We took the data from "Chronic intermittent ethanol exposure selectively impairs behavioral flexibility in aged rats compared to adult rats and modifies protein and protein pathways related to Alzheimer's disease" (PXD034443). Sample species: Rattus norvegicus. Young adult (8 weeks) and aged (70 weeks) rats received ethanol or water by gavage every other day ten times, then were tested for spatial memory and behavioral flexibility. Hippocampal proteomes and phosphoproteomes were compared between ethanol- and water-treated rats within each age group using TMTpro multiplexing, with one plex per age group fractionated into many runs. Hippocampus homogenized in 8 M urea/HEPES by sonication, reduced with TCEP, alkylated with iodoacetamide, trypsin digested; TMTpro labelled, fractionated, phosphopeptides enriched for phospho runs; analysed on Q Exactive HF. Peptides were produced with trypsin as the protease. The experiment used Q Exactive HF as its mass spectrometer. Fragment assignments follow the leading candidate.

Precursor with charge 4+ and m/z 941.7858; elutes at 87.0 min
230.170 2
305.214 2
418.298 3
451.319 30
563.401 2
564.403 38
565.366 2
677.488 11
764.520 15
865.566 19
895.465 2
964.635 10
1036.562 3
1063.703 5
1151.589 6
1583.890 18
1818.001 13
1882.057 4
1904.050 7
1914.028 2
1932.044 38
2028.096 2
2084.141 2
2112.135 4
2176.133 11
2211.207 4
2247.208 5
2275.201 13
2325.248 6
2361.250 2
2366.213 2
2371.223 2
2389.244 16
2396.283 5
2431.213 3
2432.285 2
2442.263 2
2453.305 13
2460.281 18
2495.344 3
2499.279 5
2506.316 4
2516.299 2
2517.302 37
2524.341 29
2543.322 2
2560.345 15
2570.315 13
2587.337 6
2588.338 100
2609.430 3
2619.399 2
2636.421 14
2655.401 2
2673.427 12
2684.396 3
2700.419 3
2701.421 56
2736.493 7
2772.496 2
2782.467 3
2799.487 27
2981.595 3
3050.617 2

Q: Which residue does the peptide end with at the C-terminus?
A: K, lysine.

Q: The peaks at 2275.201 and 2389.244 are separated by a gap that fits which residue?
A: Spacing 114.043 -> asparagine (N), residue mass 114.043.

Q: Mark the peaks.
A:
2588.34	b18
2701.42	b19
564.40	y2
1932.04	b11
2517.30	b17
451.32	y1
2524.34	b18-64
865.57	y5
1583.89	b8
2460.28	b16
2389.24	b15
764.52	y4
2560.35	a18
2275.20	b14
2453.31	b17-64
1818.00	b10
2570.32	b18-18
2673.43	a19
677.49	y3
2176.13	b13
964.64	y6
1904.05	a11
2736.49	b20-64
2325.25	b15-64
1151.59	b7
2499.28	b17-18
2396.28	b16-64
1063.70	y7
2247.21	a14
2112.14	b13-64
2211.21	b14-64
1036.56	b6
2782.47	b20-18
418.30	b1
2684.40	b19-17
2432.29	a16
305.21	intact tag
2442.26	b16-18
1914.03	b11-18
2361.25	a15
2371.22	b15-18
565.37	b2

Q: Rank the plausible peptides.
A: [TMTpro]-LFLNEDDK[TMTpro]PHNPM[Oxidation]VNAGAIVVTSLIK[TMTpro]
ID confidence: very strong, 99%

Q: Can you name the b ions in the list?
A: b1, b2, b6, b7, b8, b10, b11, b13, b14, b15, b16, b17, b18 and b19.

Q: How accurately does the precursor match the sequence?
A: Calc. m/z 941.7864, error -0.6 ppm.

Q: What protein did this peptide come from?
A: Glutaminase kidney isoform, mitochondrial (Gls, P13264), residues 326 to 351.

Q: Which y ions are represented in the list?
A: y1, y2, y3, y4, y5, y6 and y7.